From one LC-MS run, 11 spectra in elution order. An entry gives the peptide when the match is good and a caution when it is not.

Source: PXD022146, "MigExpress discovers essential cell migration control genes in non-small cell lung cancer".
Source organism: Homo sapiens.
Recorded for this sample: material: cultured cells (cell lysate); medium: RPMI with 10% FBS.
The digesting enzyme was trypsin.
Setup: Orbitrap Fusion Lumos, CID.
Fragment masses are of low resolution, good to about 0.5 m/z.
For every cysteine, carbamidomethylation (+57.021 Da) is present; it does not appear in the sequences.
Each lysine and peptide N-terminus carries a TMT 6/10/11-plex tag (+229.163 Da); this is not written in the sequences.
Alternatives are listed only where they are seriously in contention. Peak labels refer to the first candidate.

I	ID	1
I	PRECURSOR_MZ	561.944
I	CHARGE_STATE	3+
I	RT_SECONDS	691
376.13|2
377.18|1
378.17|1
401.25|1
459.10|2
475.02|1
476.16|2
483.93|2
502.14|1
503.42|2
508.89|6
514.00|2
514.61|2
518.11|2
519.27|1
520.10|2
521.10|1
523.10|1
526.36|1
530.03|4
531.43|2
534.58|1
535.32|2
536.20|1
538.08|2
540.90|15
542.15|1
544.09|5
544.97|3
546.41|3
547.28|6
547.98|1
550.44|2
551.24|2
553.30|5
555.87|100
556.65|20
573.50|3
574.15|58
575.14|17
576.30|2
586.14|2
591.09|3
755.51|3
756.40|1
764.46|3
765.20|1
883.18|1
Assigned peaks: 591.09 y5; 459.10 b3; 574.15 b4; 755.51 b12(2+); 575.14 b4 iso1
Leading candidate: SAADARYEAACNR, highly likely

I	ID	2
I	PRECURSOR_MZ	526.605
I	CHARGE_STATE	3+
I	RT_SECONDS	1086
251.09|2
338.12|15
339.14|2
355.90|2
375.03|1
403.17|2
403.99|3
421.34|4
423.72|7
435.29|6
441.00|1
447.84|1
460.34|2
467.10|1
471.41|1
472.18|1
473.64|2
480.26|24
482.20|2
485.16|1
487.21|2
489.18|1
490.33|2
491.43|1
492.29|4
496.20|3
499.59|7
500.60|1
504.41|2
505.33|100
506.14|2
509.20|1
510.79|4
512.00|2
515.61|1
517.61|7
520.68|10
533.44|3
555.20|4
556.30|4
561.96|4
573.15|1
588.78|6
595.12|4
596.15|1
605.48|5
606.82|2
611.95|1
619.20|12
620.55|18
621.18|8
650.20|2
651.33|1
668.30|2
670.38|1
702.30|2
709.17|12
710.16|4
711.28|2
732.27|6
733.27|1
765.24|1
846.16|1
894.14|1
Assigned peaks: 338.12 y2; 595.12 y4; 709.17 y5; 423.72 y6(2+); 480.26 y7(2+); 619.20 b3; 732.27 b4; 435.29 b5(2+); 492.29 b6(2+); 620.55 b8(2+); 520.68 precursor-H2O(3+); 596.15 y4 iso1; 710.16 y5 iso1; 733.27 b4 iso1
Leading candidate: M[+15.9949]IELHNQEYR, almost certain

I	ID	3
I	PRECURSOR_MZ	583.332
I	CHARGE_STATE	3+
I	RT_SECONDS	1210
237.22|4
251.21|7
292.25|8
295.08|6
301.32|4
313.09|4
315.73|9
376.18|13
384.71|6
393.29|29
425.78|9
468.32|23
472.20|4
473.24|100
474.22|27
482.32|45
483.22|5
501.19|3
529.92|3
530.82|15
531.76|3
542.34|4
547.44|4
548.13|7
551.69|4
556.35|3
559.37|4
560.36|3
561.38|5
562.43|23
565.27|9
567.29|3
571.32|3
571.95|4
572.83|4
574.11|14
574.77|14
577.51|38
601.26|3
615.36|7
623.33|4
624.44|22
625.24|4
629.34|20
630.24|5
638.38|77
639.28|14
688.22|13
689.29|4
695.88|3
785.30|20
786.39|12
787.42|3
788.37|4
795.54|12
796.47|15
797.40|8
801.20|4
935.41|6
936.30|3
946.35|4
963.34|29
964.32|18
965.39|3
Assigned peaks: 376.18 y1; 601.26 y3; 688.22 y4; 785.30 y5; 393.29 y5(2+); 624.44 y9(2+); 501.19 b2; 315.73 b3(2+); 425.78 b5(2+); 963.34 b6; 482.32 b6(2+); 530.82 b7(2+); 574.11 b8(2+); 638.38 b9(2+); 565.27 b8-H2O(2+); 629.34 b9-H2O(2+); 473.24 y2 or a2; 577.51 precursor-H2O(3+); 689.29 y4 iso1; 786.39 y5 iso1; 964.32 b6 iso1
Leading candidate: RDEYGLPSQPK, almost certain

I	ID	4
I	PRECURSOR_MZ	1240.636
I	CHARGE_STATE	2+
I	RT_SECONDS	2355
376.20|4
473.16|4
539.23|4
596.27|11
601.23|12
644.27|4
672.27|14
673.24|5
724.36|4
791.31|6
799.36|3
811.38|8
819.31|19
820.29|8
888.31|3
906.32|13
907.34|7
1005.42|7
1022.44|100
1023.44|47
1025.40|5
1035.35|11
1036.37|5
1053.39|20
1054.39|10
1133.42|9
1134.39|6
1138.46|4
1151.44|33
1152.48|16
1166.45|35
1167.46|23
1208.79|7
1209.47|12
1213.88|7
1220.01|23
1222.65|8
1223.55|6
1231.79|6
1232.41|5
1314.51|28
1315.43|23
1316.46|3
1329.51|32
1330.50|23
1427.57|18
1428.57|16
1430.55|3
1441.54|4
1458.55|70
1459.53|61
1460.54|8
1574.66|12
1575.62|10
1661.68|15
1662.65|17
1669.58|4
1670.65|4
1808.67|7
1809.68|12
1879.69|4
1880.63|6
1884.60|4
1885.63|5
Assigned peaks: 376.20 y1; 539.23 y2; 596.27 y3; 724.36 y4; 811.38 y5; 1022.44 y7; 1151.44 y8; 1314.51 y9; 1427.57 y10; 1574.66 y11; 1661.68 y12; 1808.67 y13; 1879.69 y14; 473.16 b2; 601.23 b3; 672.27 b4; 819.31 b5; 906.32 b6; 1053.39 b7; 1166.45 b8; 1329.51 b9; 1458.55 b10; 1669.58 b12; 1005.42 y7-NH3; 1133.42 y8-H2O; 888.31 b6-H2O; 1035.35 b7-H2O; 1441.54 b10-NH3; 644.27 a4; 791.31 a5; 1025.40 a7; 1138.46 a8; 1430.55 a10; 673.24 b4 iso1; 820.29 b5 iso1; 1023.44 y7 iso1; 1054.39 b7 iso1; 1152.48 y8 iso1; 1167.46 b8 iso1; 1315.43 y9 iso1; 1330.50 b9 iso1; 1428.57 y10 iso1; 1459.53 b10 iso1; 1575.62 y11 iso1; 1662.65 y12 iso1; 1670.65 b12 iso1
Leading candidate: ENQAFSFLYEPNSQGYK, almost certain

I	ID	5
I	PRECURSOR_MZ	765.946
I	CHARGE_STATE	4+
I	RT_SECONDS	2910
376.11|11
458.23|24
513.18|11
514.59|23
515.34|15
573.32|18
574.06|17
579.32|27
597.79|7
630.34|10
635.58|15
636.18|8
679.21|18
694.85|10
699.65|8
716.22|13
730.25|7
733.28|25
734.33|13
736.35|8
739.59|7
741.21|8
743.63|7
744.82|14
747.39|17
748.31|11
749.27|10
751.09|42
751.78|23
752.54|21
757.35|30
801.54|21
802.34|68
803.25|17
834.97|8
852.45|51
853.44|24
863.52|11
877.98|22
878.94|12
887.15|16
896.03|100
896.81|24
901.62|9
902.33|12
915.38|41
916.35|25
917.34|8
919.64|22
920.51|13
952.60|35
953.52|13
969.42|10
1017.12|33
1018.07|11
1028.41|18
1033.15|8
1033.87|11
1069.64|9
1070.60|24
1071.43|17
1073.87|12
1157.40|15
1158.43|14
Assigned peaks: 376.11 y1; 513.18 y2; 573.32 y5(2+); 852.45 y10(2+); 896.03 y11(2+); 597.79 y11(3+); 952.60 y12(2+); 1017.12 y13(2+); 1073.87 y14(2+); 716.22 y14(3+); 802.34 b5; 915.38 b6; 1028.41 b7; 1157.40 b8; 679.21 b10(2+); 730.25 b11(2+); 803.25 b5 iso1; 916.35 b6 iso1; 1158.43 b8 iso1
Leading candidate: ALCLDLLELSTTNEIFKQHK, almost certain

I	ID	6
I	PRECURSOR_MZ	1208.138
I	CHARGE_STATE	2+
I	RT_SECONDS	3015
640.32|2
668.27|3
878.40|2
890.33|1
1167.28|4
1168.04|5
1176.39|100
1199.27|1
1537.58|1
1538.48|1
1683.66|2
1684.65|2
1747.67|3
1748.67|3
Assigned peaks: 890.33 y8; 1537.58 y15; 1747.67 y17; 668.27 b5; 878.40 b7; 640.32 a5; 1538.48 y15 iso1; 1748.67 y17 iso1
Leading candidate: GNGPLPLGGSGLM[+15.9949]EEMSALLAR, about even or GNGPLPLGGSGLMEEM[+15.9949]SALLAR, less likely
These differ only in where the modification sits.

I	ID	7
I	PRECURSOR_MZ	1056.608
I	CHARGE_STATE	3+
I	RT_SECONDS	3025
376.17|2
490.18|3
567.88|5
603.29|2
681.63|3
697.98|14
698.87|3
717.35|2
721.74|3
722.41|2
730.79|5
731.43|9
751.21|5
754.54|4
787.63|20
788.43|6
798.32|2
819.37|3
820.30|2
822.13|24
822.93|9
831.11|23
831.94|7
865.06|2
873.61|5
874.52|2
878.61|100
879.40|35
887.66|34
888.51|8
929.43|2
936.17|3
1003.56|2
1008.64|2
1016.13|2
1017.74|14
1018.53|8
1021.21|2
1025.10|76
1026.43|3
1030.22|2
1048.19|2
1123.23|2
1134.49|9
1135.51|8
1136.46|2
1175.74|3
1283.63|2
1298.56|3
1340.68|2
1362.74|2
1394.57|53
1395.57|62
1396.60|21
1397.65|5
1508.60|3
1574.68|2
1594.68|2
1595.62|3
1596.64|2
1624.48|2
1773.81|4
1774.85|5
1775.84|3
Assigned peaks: 490.18 y2; 819.37 y5; 1134.49 y8; 567.88 y8(2+); 1394.57 y10; 697.98 y10(2+); 754.54 y11(2+); 1594.68 y12; 681.63 b8(2+); 731.43 b9(2+); 787.63 b10(2+); 831.11 b11(2+); 887.66 b12(2+); 936.17 b13(2+); 1017.74 b14(2+); 873.61 y6-NH3; 822.13 b11-H2O(2+); 878.61 b12-H2O(2+); 820.30 y5 iso1; 874.52 y6-NH3 iso1; 1595.62 y12 iso1
Leading candidate: KNVEPFTSVLSLPYPFASEINK, almost certain

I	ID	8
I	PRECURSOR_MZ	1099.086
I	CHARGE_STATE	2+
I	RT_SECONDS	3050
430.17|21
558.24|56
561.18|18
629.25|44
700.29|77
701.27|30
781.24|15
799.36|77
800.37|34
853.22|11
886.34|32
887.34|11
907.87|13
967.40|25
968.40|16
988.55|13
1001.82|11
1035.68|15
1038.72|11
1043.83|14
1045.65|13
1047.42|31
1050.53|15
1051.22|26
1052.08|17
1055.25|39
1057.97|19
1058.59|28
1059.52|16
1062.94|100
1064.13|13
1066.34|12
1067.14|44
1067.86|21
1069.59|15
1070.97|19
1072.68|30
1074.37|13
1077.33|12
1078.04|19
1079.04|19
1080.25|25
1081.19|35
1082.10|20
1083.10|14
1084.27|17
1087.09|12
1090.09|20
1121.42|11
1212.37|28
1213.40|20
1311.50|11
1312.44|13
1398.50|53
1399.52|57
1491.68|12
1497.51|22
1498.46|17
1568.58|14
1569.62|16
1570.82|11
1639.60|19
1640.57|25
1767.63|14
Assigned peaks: 561.18 y5; 853.22 y7; 1212.37 y10; 1311.50 y11; 1398.50 y12; 1497.51 y13; 1568.58 y14; 1639.60 y15; 558.24 b3; 629.25 b4; 700.29 b5; 799.36 b6; 886.34 b7; 967.40 b8-H2O; 430.17 y4 or b2; 1767.63 y16 or b14; 1090.09 precursor-H2O(2+); 701.27 b5 iso1; 800.37 b6 iso1; 887.34 b7 iso1; 1213.40 y10 iso1; 1399.52 y12 iso1; 1498.46 y13 iso1; 1569.62 y14 iso1
Leading candidate: SIQAAVSVDPFYEMLAAR, almost certain

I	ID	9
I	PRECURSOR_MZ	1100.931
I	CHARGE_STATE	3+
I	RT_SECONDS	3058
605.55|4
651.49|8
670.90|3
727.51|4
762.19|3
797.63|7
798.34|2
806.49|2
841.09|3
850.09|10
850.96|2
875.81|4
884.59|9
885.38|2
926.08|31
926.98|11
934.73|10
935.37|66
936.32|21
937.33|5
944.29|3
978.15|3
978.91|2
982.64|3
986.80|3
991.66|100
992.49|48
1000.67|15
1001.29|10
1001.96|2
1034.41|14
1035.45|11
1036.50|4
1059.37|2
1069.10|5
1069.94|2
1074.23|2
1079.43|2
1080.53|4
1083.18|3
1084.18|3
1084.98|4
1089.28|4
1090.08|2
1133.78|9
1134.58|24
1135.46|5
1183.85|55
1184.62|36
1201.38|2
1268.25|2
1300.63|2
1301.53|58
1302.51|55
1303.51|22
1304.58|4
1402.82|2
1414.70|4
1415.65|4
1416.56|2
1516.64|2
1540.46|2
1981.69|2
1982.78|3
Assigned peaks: 935.37 y7; 1034.41 y8; 1301.53 y11; 651.49 y11(2+); 1414.70 y12; 670.90 b10(2+); 727.51 b11(2+); 850.09 b14(2+); 1000.67 b17(2+); 1134.58 b20(2+); 1183.85 b21(2+); 841.09 b14-H2O(2+); 884.59 b15-H2O(2+); 934.73 b16-H2O(2+); 991.66 b17-H2O(2+); 936.32 y7 iso1; 1035.45 y8 iso1; 1302.51 y11 iso1; 1415.65 y12 iso1
Leading candidate: THLSEEVLAMLSASSTLPAVVPAGCSSK, highly likely

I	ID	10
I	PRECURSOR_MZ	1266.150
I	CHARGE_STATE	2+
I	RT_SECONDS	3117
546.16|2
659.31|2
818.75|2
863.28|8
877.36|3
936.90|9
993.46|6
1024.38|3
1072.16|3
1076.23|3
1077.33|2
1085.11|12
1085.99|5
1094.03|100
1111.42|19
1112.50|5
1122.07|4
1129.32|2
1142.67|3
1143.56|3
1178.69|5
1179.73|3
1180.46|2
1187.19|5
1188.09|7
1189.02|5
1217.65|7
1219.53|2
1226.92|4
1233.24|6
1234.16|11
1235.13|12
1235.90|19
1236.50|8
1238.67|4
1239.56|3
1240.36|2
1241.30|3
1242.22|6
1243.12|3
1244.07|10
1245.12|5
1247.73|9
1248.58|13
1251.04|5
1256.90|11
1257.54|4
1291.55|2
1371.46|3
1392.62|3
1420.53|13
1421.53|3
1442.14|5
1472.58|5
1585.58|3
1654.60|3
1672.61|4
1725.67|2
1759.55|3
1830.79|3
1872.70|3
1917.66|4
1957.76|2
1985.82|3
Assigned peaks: 546.16 y5; 659.31 y6; 877.36 y8; 1024.38 y9; 1111.42 y10; 1371.46 y12; 1472.58 y13; 1585.58 y14; 1672.61 y15; 1830.79 y17; 1917.66 y18; 1094.03 y20(2+); 1291.55 b10; 1420.53 b11; 1725.67 b14; 863.28 b14(2+); 1872.70 b15; 936.90 b15(2+); 1985.82 b16; 1085.11 y20-H2O(2+); 1142.67 b9-H2O; 1392.62 a11; 1256.90 precursor-H2O(2+); 1112.50 y10 iso1; 1421.53 b11 iso1
Leading candidate: DRLSASSLTMESFAFLWAGGR, almost certain

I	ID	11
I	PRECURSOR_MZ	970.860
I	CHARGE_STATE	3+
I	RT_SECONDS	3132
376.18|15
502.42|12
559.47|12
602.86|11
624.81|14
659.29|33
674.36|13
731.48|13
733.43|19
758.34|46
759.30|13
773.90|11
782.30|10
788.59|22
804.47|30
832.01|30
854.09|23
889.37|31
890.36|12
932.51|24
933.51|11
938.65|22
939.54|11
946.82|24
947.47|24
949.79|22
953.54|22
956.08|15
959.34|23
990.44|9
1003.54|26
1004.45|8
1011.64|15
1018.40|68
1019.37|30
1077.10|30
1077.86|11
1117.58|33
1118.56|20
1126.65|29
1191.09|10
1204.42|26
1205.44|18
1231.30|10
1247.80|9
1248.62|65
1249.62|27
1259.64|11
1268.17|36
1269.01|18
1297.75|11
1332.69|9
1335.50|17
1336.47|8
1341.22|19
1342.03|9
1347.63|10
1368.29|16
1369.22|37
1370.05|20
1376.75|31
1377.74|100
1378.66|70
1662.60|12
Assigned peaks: 376.18 y1; 733.43 y2; 731.48 y8(2+); 788.59 y10(2+); 832.01 y11(2+); 889.37 y12(2+); 1248.62 b9; 624.81 b9(2+); 1335.50 b10; 1268.17 b19(2+); 659.29 b10-H2O(2+); 782.30 b14(2+) or b5-H2O; 1249.62 b9 iso1; 1336.47 b10 iso1
Leading candidate: MTSHNGM[+15.9949]EDSGGGGTGVKKK, more likely than not or M[+15.9949]TSHNGMEDSGGGGTGVKKK, less likely
These differ only in where the modification sits.